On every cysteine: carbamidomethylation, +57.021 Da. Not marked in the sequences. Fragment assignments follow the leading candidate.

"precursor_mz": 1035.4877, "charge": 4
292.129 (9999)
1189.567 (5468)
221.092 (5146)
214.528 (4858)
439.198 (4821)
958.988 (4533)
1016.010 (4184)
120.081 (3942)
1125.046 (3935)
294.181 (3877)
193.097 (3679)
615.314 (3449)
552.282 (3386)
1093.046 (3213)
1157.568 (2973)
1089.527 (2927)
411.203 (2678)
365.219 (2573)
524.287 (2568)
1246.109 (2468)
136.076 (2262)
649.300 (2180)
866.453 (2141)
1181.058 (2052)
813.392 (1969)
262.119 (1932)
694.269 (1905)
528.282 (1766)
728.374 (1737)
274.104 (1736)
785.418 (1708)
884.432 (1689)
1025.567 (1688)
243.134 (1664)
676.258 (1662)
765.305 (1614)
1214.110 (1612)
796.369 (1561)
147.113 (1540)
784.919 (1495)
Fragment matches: 147.113 = y(1) +K | 294.181 = y(2) +F | 365.219 = y(3) +A | 528.282 = y(4) +Y | 615.314 = y(5) +S | 1025.567 = y(9) | 728.374 = y(12)++ +CNR | 784.919 = y(13)++ +L | 866.453 = y(14)++ +Y | 958.988 = y(16)++ +GQ | 1016.010 = y(17)++ +N | 1089.527 = y(18)++ +M(ox) | 1125.046 = y(19)++ +A | 1189.567 = y(20)++ +E | 1246.109 = y(21)++ +I | 221.092 = b(2) +GY | 292.129 = b(3) +A | 439.198 = b(4) +F | 552.282 = b(5) +I | 813.392 = b(7) +NF | 884.432 = b(8) +A | 1093.046 = y(19)-CH4SO++ | 1157.568 = y(20)-CH4SO++ | 1181.058 = y(20)-NH3++ | 1214.110 = y(21)-CH4SO++ | 649.300 = b(6)-NH3 | 796.369 = b(7)-NH3 | 193.097 = a(2) | 411.203 = a(4) | 524.287 = a(5) | 243.134 = int. IE | 262.119 = int. NF | 274.104 = int. DAS | 120.081 = F immonium | 136.076 = Y immonium | 785.418 = y(13)++ 13C
Leading candidate: GYAFINFASFDASDAAIEAM(ox)NGQYLCNRPITVSYAFK (0.99)
PTMs: oxidation on M20
Chemical formula: C187H272N46O57S2
Calculated monoisotopic mass: 4137.9241 Da
Precursor mass error: -0.6 ppm
Precursor neutral mass: 4137.922 Da
Order not shown by the fragments: G1-Y2, N6-F7, S9-A16, G22-Q23, C26-R28, P29-V32

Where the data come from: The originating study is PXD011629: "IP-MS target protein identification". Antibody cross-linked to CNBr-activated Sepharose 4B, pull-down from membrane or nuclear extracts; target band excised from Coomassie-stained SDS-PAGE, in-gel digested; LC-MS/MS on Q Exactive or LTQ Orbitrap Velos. Sample details: material: SDS-PAGE gel band of immunoprecipitate; treatment: immunoprecipitation with monoclonal antibody; extract: antibody pull-down, in-gel digest. The proteins had been digested by trypsin. Ions fragmented via HCD.